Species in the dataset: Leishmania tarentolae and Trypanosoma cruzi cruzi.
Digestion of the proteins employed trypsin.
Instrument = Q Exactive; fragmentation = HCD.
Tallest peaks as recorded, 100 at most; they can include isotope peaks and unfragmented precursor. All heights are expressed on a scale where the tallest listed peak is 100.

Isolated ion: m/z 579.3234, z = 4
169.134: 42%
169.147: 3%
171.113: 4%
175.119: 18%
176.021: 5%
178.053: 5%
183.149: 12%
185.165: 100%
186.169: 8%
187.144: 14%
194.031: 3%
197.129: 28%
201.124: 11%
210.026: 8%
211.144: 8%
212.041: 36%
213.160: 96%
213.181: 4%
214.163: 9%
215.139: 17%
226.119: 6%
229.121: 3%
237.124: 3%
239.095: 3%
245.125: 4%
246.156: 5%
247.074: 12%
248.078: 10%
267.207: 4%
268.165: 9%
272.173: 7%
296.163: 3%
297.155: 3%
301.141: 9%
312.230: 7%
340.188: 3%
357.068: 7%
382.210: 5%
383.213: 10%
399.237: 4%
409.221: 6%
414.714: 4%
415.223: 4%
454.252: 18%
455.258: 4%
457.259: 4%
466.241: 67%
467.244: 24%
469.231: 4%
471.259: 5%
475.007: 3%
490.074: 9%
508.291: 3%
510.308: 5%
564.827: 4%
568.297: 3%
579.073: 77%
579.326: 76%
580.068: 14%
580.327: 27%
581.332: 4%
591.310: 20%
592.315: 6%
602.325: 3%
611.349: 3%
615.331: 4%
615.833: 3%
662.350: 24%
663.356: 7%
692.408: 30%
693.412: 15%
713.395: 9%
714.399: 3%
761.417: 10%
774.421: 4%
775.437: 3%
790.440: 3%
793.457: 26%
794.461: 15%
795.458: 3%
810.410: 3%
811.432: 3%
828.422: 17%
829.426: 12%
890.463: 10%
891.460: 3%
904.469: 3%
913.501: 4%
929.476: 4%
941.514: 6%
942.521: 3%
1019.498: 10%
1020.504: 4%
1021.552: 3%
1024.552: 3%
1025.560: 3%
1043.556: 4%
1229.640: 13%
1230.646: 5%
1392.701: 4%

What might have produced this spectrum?
VIVPVANKTYPLEEVAHAHAR
P(correct): 0.99

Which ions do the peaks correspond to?
y1 (175.12); y2 (246.16); y3 (383.21); y4 (454.25); y5 (591.31); y5^2 (296.16); y6 (662.35); y7 (761.42); y8 (890.46); y9 (1019.50); y11 (1229.64); y11^2 (615.33); y12 (1392.70); y14^2 (811.43); b2 (213.16); b3 (312.23); a2 (185.17); int(PVA) (268.17); int(PLE) (340.19); int(PVAN) (382.21); int(PLEE) (469.23); int(PVANK) (510.31); int(PLEEV) (568.30); int(PVANKT) (611.35); a2+i (186.17); b2+i (214.16); y4+i (455.26); y5+i (592.32); y11^2+i (615.83); y6+i (663.36); y8+i (891.46); y9+i (1020.50); y11+i (1230.65)
Another precursor seems to contribute: IEREGKDITLIGFSR (3+), giving b3 (399.24); y3 (409.22); y4 (466.24); y5 (579.33); y6 (692.41); b6 (713.40); y7 (793.46); b7 (828.42)